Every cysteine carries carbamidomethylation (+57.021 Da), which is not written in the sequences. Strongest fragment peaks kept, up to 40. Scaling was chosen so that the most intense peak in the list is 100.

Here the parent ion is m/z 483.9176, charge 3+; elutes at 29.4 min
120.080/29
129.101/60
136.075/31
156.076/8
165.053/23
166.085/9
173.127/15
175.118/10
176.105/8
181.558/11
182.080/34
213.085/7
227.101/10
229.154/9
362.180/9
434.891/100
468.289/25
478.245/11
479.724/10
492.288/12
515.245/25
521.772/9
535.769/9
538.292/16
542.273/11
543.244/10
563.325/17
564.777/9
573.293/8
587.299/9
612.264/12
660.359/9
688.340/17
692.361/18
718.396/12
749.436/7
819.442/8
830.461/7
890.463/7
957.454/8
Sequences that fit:
1) RRCSPTEAAVRF, 0.99
Mods: only the fixed ones
Molecular formula: C60H100N22O18S
Monoisotopic mass: 1448.7307 Da
Organism: Homo sapiens
Fragment annotation:
immonium F	120.080
y1	166.085
b8^2	479.724
y4	492.288
b9^2	515.245
b4-NH3	543.244
y5	563.325
b10^2	564.777
y6	692.361
y8	890.463

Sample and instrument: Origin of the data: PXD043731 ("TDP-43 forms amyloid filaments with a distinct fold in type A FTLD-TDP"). Sample: Homo sapiens. The proteins underwent chymotrypsin digestion. Instrument: Orbitrap Eclipse (fragmentation by HCD).